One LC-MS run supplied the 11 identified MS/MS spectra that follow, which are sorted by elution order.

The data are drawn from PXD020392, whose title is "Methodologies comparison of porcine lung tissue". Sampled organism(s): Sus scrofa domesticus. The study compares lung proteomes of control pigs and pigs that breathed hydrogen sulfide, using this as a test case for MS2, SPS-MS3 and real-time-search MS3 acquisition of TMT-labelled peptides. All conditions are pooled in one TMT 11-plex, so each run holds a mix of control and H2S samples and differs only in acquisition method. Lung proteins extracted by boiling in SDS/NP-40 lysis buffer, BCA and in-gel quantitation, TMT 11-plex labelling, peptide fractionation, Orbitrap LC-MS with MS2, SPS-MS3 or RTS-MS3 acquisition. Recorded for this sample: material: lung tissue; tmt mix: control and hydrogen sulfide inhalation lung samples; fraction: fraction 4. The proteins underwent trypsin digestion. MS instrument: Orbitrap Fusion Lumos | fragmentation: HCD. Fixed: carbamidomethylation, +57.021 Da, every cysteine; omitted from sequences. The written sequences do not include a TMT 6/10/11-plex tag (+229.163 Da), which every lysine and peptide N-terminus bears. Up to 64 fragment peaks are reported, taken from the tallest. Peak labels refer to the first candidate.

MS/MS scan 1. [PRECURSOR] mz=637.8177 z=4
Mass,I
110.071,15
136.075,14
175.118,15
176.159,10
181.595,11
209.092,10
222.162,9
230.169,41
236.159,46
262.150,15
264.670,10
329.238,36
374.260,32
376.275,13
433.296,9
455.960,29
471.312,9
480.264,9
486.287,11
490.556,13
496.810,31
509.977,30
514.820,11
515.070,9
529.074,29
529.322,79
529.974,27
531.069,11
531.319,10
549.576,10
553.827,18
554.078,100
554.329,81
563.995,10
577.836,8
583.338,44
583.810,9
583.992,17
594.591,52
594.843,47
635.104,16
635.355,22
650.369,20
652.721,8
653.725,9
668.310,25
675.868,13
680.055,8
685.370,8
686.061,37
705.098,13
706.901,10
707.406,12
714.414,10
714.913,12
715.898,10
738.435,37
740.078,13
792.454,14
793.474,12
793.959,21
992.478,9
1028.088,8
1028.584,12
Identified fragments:
mz,ion
110.07,imm H
136.08,imm Y
175.12,y1
230.17,cleaved tag
262.15,y2
480.26,b2
583.81,b9++
650.37,b4
668.31,y6
Top candidate: SYLGPPHQGPPM[Oxidation]HHVPGHDSR [90%]
PTMs: oxidation on M12 | Monoisotopic mass: 2547.2392 Da | Precursor mass error: +1.0 ppm | Bond coverage: 6 of 20 | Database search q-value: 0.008 | Protein match: Cleavage stimulation factor subunit 2 (CSTF2, A0A4X1W3H3) | Location: 365-385

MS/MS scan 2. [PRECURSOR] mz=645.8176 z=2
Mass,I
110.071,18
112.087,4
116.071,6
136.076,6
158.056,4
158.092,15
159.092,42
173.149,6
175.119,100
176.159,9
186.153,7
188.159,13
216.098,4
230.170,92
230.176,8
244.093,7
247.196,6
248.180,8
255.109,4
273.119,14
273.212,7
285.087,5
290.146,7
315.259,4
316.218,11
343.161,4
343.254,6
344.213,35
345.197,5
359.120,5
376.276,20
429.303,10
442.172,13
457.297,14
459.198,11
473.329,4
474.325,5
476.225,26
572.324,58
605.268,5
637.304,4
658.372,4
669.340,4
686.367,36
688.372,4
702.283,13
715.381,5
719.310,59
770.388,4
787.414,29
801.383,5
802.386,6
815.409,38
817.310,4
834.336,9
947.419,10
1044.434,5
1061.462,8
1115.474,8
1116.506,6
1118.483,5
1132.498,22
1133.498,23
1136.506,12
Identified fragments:
mz,ion
112.09,imm R-NH3
158.09,y1-NH3
159.09,imm W
175.12,y1
216.10,internal NE-CO
230.17,cleaved tag
244.09,internal NE
273.12,y2-NH3
290.15,y2
316.22,a1
343.16,internal LDN
344.21,b1
359.12,internal DNE
429.30,a2
457.30,b2
459.20,y3-NH3
476.23,y3
572.32,b3
605.27,y4
637.30,parent-NH3++
658.37,a4
669.34,b4-NH3
686.37,b4
702.28,y5-NH3
719.31,y5
787.41,a5
815.41,b5
817.31,y6-NH3
834.34,y6
947.42,y7
1116.51,b7
Top candidate: NLDNEWDR [99%]
PTMs: only the fixed ones | Monoisotopic mass: 1289.6203 Da | Precursor mass error: +0.3 ppm | Bond coverage: 7 of 7 | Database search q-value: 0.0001

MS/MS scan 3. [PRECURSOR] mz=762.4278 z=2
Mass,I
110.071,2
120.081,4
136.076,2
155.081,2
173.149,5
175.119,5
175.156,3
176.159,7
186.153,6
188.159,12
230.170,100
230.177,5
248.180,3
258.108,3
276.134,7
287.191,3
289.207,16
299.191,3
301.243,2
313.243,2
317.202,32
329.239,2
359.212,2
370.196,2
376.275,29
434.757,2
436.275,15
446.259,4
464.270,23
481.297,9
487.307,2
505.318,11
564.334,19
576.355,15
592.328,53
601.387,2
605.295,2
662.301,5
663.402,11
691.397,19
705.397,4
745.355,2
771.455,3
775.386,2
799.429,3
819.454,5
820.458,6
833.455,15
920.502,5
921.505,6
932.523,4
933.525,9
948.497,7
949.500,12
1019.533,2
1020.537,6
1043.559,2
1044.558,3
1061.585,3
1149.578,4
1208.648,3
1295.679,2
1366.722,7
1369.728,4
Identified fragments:
mz,ion
120.08,imm F
230.17,cleaved tag
258.11,internal AGE
276.13,internal FQ
289.21,a1
317.20,b1
376.28,y1
436.28,a2
446.26,b2-H2O
464.27,b2
487.31,y2-H2O
505.32,y2
564.33,a3
576.36,y3
592.33,b3
663.40,a4
691.40,b4
705.40,y4
819.45,b6
833.46,y6
920.50,a7
921.51,a7 isotope
932.52,y7
948.50,b7
1019.53,b8
1043.56,y8-NH3
1044.56,y8-NH3 isotope
Top candidate: SFQVAGEAEK [99%]
PTMs: only the fixed ones | Monoisotopic mass: 1522.8397 Da | Precursor mass error: +0.9 ppm | Bond coverage: 8 of 9 | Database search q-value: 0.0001

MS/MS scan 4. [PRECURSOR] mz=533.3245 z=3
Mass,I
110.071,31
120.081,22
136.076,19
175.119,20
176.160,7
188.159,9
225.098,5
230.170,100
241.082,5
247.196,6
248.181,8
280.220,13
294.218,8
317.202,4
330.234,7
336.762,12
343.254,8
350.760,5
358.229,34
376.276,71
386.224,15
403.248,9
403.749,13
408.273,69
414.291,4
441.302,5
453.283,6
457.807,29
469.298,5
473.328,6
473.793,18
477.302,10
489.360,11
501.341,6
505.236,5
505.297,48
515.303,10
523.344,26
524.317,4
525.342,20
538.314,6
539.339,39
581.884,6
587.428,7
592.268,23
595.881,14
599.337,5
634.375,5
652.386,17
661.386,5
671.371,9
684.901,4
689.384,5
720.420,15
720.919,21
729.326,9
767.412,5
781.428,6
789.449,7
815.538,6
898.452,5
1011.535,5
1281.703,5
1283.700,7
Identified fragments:
mz,ion
120.08,imm F
230.17,cleaved tag
294.22,b1++
350.76,b2++
376.28,y1
473.79,b4++
523.34,y2
538.31,b5++
587.43,b1
634.38,y3-H2O
652.39,y3
767.41,y4
898.45,y5
1011.54,y6
Top candidate: KIMDEFK [99%]
PTMs: only the fixed ones | Monoisotopic mass: 1596.9518 Da | Precursor mass error: -0.1 ppm | Bond coverage: 6 of 6 | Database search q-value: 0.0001 | Protein match: Vigilin (HDLBP, A0A0B8S073) | Location: 1152-1158

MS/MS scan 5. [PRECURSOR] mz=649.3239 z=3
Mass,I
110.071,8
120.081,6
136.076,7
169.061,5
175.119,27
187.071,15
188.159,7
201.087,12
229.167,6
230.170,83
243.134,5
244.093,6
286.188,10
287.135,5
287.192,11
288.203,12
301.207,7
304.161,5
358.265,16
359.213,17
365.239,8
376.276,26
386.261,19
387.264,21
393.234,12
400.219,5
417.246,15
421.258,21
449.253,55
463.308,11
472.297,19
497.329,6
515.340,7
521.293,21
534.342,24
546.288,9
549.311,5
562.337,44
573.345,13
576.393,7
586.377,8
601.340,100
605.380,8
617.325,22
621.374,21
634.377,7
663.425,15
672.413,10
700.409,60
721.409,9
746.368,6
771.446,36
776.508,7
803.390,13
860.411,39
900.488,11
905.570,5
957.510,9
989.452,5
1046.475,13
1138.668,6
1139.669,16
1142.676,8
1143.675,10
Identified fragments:
mz,ion
169.06,internal EG-H2O
175.12,y1
187.07,internal EG
201.09,internal AE
230.17,cleaved tag
243.13,internal LE
244.09,internal GEG
287.14,y2-NH3
304.16,y2
359.21,b1
400.22,y3-NH3
417.25,y3
472.30,b2
546.29,y4
573.35,a3
601.34,b3
617.33,y5
672.41,a4
700.41,b4
746.37,y6
771.45,b5
803.39,y7
860.41,y8
900.49,b6
957.51,b7
989.45,y9
1046.48,y10
Top candidate: ELEVAEGEGGEAELER [99%]
PTMs: only the fixed ones | Monoisotopic mass: 1944.9479 Da | Precursor mass error: +1.0 ppm | Bond coverage: 15 of 15 | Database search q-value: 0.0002 | Protein match: Hsp90 co-chaperone Cdc37 (CDC37, A0A8D0TK45) | Location: 70-85
Probable co-eluting peptide: YQISLSK, charge 2, m/z 648.90; its peaks: y1 376.28, y2 463.31, b2 521.29, y3 576.39, b3 634.38, y4 663.43, b4 721.41, y5 776.51

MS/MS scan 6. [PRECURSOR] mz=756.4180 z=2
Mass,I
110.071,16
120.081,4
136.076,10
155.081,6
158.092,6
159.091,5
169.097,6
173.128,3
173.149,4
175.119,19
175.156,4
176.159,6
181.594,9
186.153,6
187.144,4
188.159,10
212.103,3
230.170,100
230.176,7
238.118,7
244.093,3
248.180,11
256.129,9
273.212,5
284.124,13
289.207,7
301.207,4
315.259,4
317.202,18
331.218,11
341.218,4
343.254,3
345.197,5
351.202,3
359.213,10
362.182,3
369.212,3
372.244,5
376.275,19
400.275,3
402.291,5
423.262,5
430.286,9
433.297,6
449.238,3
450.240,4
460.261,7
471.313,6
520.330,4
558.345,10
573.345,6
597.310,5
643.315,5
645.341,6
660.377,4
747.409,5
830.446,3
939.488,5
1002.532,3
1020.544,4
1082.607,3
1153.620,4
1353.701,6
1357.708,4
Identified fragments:
mz,ion
120.08,imm F
158.09,y1-NH3
175.12,y1
230.17,cleaved tag
331.22,a1
359.21,b1
362.18,y3-NH3
460.26,b2
573.35,b3
660.38,b4
747.41,b5
830.45,b6-H2O
939.49,y9
1002.53,b8-H2O
1020.54,b8
1153.62,y11
Top candidate: ETISSTATLGFR [99%]
PTMs: only the fixed ones | Monoisotopic mass: 1510.8194 Da | Precursor mass error: +1.3 ppm | Bond coverage: 7 of 11 | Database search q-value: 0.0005

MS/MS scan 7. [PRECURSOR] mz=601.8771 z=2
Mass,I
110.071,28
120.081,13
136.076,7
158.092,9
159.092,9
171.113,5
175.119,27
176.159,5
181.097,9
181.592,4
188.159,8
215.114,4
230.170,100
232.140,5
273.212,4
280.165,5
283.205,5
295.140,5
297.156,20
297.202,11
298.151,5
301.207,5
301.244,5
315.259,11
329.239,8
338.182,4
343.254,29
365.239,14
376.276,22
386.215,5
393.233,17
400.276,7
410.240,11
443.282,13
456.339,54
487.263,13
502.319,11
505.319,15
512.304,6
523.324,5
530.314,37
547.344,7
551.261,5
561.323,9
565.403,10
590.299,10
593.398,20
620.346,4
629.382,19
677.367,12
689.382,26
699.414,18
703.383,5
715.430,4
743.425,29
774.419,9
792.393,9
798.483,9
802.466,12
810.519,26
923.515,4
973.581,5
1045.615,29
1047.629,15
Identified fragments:
mz,ion
136.08,imm Y
158.09,y1-NH3
175.12,y1
230.17,cleaved tag
365.24,a1
393.23,b1
561.32,b3
689.38,b4
802.47,b5
810.52,y7
Top candidate: YPAQILLR [95%]
PTMs: only the fixed ones | Monoisotopic mass: 1201.7386 Da | Precursor mass error: +0.9 ppm | Bond coverage: 5 of 7 | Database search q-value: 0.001 | Protein match: Aldo-keto reductase family 1 member A1 (AKR1A1, A0A8D1P817) | Location: 284-291
Probable co-eluting peptide: VNSVNPTVVLTAM[Oxidation]GR, charge 3, m/z 601.67; its peaks: y2 232.14, b2 443.28, b3 530.31, y5 551.26, b4 629.38, b5 743.43

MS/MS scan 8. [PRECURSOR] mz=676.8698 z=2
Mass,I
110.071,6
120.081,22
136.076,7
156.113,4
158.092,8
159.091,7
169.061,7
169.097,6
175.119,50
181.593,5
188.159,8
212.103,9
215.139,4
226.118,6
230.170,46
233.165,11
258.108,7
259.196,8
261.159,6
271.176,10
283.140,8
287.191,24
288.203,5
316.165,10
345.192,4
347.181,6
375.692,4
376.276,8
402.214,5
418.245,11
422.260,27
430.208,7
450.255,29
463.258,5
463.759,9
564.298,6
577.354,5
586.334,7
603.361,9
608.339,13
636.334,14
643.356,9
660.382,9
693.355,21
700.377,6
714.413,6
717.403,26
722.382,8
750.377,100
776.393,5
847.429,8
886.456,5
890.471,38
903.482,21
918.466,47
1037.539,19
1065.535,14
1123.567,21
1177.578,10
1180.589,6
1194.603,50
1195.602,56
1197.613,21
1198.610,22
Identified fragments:
mz,ion
120.08,imm F
136.08,imm Y
158.09,y1-NH3
159.09,imm W
169.10,internal PA
175.12,y1
212.10,internal GGP
226.12,internal GPA
230.17,cleaved tag
233.17,internal FL-CO
259.20,a1
261.16,internal FL
271.18,y2-NH3
283.14,internal GGPA
287.19,b1
288.20,y2
316.17,internal PAF
418.25,y3-NH3
422.26,a2
450.26,b2
586.33,y5-NH3
603.36,y5
608.34,a3
636.33,b3
643.36,y6-NH3
660.38,y6
693.36,b4
700.38,y7-NH3
717.40,y7
722.38,a5
750.38,b5
847.43,b6
886.46,y8-NH3
890.47,a7
903.48,y8
918.47,b7
1037.54,a8
1065.54,b8
Top candidate: GYWGGPAFLR [99%]
PTMs: only the fixed ones | Monoisotopic mass: 1351.7240 Da | Precursor mass error: +0.8 ppm | Bond coverage: 9 of 9 | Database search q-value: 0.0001

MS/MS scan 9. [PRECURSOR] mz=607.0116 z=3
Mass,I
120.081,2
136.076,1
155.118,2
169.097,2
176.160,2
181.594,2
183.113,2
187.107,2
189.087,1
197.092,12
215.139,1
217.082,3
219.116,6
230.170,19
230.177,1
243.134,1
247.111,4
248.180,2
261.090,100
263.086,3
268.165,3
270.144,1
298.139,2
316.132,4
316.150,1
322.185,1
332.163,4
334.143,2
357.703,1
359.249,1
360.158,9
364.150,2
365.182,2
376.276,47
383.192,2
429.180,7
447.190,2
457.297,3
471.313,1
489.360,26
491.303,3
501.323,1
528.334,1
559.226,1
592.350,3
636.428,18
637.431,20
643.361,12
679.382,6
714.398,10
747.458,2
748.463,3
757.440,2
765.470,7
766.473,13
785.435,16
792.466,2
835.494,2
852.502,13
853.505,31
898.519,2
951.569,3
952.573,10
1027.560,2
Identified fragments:
mz,ion
230.17,cleaved tag
359.25,y1-NH3
376.28,y1
457.30,b2
491.30,y2
528.33,b3
592.35,y3
643.36,b4
679.38,y4
714.40,b5
757.44,a6
785.44,b6
792.47,y5
898.52,b7
1027.56,b8
Top candidate: NLADAAIEISTDK [99%]
PTMs: only the fixed ones | Monoisotopic mass: 1818.0140 Da | Precursor mass error: -0.6 ppm | Bond coverage: 11 of 12 | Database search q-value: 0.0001

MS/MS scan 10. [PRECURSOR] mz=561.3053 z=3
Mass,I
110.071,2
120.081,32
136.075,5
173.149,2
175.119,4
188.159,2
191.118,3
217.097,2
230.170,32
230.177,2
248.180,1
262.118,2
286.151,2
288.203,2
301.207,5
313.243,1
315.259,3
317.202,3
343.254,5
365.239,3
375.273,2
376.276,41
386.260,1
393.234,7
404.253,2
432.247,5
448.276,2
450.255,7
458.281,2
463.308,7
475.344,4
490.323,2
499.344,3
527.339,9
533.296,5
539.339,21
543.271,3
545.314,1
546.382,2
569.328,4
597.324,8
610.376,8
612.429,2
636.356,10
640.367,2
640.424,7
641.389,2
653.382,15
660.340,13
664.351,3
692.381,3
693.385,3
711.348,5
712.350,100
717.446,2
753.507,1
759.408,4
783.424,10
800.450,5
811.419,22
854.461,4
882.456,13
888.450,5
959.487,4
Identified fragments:
mz,ion
120.08,imm F
136.08,imm Y
230.17,cleaved tag
262.12,internal FN
365.24,a1
376.28,y1
393.23,b1
432.25,b2-H2O
450.26,b2
539.34,y2
569.33,a3
597.32,b3
636.36,y3-NH3
653.38,y3
712.35,b4
783.42,y4-NH3
800.45,y4
811.42,b5
854.46,y5-NH3
882.46,b6
Top candidate: YGFDVAFNYK [99%]
PTMs: only the fixed ones | Monoisotopic mass: 1680.8917 Da | Precursor mass error: +1.4 ppm | Bond coverage: 9 of 9 | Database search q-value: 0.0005 | Protein match: Prostaglandin reductase 1 (PTGR1, Q29073) | Location: 185-194

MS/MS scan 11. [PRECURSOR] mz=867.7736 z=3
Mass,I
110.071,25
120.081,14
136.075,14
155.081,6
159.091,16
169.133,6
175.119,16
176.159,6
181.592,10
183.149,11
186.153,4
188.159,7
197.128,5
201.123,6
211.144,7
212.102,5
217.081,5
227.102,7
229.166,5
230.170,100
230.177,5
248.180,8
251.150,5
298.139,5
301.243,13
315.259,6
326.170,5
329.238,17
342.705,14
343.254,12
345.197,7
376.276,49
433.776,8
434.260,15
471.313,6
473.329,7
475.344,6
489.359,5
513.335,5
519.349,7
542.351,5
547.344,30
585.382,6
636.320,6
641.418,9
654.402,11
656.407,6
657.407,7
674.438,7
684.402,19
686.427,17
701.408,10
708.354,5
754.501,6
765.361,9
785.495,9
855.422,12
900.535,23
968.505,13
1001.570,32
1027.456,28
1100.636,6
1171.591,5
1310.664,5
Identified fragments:
mz,ion
110.07,imm H
120.08,imm F
159.09,imm W
230.17,cleaved tag
301.24,a1
326.17,internal PVE
329.24,b1
376.28,y1
654.40,b4
708.35,y4
855.42,y5
968.51,y6
1310.66,b10
Top candidate: VPVEPISDEDWHLFCGDK [90%]
PTMs: only the fixed ones | Monoisotopic mass: 2600.2987 Da | Precursor mass error: +0.1 ppm | Bond coverage: 7 of 17 | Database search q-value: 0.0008 | Protein match: Large ribosomal subunit protein uL24m (MRPL24, A0A4X1VXN9) | Location: 44-61
Probable co-eluting peptide: LLETVTDVSTADGAVPEAQVK, charge 3, m/z 867.82; its peaks: y2 475.34, b3 585.38, y4 674.44, b4 686.43, b5 785.50, y6 900.54, b7 1001.57, b8 1100.64